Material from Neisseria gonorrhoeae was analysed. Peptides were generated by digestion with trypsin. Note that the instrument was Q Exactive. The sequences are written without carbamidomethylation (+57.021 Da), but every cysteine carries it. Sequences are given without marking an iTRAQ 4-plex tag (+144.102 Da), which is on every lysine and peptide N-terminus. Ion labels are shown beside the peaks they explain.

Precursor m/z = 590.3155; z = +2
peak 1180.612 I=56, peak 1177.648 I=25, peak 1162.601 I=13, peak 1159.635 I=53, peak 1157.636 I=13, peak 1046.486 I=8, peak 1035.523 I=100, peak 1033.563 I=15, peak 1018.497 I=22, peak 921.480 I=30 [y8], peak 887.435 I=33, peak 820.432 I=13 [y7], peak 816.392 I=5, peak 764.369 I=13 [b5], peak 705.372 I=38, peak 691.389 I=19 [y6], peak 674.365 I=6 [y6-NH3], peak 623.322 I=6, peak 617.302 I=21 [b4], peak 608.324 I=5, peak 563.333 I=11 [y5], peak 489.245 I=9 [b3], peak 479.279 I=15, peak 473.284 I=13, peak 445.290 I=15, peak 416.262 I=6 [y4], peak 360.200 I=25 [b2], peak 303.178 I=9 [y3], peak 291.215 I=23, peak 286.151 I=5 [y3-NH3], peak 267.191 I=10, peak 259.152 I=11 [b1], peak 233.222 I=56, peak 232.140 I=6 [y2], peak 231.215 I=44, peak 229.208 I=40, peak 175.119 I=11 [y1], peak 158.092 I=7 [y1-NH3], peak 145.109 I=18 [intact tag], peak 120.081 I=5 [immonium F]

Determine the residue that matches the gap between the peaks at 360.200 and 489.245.
The gap amounts to 129.045; the matching residue is glutamate (E) at residue mass 129.043.

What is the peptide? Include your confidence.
{"NTEQFIAGR": 0.99}